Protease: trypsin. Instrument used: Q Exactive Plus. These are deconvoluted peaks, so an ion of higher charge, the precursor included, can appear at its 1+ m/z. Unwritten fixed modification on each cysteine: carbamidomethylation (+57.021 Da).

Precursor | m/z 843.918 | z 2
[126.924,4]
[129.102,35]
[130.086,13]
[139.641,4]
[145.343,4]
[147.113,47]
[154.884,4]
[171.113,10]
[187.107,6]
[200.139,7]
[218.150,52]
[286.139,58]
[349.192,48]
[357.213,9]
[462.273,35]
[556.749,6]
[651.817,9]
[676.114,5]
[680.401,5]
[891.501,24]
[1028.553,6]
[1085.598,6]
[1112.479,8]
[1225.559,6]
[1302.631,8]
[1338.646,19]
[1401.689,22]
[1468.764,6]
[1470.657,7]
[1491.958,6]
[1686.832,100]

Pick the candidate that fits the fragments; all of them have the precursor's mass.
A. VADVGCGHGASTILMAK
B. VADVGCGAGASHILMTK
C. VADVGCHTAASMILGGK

Answer: A, VADVGCGHGASTILMAK. Compare the matched b and y ions: 15 for A, 8 for B and 7 for C.

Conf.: 0.99
Assignments: y1 at 147.113, y2 at 218.150, y3 at 349.192, y4 at 462.273, y9 at 891.501, y10 at 1028.553, y13 at 1302.631, y13++ at 651.817, y14 at 1401.689, b2 at 171.113, b3 at 286.139, b12 at 1112.479, b12++ at 556.749, b13 at 1225.559, b14 at 1338.646, y1-H2O at 129.102, y1-NH3 at 130.086, y2-H2O at 200.139, p at 1686.832